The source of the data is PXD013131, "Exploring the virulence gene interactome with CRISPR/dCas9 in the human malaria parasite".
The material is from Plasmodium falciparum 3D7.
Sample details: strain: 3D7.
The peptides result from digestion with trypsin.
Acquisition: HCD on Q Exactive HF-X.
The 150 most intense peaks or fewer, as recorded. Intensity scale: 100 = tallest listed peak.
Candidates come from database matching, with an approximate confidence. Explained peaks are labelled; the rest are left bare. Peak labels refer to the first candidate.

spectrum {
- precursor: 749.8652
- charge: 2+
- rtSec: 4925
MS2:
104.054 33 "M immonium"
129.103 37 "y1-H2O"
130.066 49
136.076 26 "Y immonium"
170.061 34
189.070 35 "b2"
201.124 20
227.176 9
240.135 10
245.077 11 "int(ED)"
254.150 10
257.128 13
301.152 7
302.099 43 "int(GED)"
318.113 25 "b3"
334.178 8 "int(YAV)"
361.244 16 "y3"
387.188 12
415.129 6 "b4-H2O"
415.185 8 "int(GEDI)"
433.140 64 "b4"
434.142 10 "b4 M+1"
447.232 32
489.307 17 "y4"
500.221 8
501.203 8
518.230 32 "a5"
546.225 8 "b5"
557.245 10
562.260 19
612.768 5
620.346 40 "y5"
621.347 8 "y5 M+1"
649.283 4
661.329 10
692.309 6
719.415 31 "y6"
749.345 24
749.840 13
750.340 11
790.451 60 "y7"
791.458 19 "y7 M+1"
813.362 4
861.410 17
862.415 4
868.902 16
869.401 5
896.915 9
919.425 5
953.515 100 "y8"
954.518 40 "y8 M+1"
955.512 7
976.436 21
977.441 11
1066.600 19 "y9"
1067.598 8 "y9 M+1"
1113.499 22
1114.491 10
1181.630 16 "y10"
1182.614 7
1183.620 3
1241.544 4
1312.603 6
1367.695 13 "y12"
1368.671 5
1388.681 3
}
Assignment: MGEDIYAVMQTLK
ID confidence: 99%
Modified residues: none | Calculated mass: 1497.7207 Da | Mass error: -3.3 ppm | Explained intensity: 61% | Protein match: Succinate--CoA ligase [ADP-forming] subunit alpha, mitochondrial (PF3D7_1108500, Q8IIR8) | Species: Plasmodium falciparum | Observed mass: 1497.716 Da | Order not fixed by the main ion series: T11-K13